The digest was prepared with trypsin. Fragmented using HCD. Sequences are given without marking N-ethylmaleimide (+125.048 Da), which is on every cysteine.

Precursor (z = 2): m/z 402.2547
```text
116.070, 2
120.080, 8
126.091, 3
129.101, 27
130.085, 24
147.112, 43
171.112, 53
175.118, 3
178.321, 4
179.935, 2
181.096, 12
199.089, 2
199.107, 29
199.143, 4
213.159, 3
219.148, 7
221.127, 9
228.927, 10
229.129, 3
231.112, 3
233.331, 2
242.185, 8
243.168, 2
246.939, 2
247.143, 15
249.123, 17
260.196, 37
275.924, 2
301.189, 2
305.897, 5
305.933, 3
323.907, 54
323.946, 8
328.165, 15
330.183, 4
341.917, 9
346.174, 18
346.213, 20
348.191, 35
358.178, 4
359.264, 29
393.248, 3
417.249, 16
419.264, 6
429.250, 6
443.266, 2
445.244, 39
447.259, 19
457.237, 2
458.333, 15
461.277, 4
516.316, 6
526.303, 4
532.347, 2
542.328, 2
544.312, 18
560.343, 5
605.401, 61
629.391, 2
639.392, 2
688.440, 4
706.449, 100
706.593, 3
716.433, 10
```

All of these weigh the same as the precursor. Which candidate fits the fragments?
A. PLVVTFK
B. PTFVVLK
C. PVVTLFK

The answer is PTFVVLK, option B. Counting the matched b and y ions gives 2 for A, 10 for B and 2 for C.

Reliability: 99%
Fragment matches:
mz,ion
147.112,y1
260.196,y2
359.264,y3
458.333,y4
605.401,y5
706.449,y6
199.107,b2
346.174,b3
445.244,b4
544.312,b5
129.101,y1-H2O
130.085,y1-NH3
242.185,y2-H2O
243.168,y2-NH3
688.440,y6-H2O
181.096,b2-H2O
328.165,b3-H2O
526.303,b5-H2O
171.112,a2
417.249,a4
516.316,a5
393.248,prec-H2O²⁺
199.143,int(VV)
213.159,int(VL)
219.148,int(FV-CO)
221.127,int(TF-CO)
231.112,int(TF-H2O)
247.143,int(FV)
249.123,int(TF)
330.183,int(TFV-H2O)
346.213,int(FVV)
348.191,int(TFV)
447.259,int(TFVV)
120.080,imm. F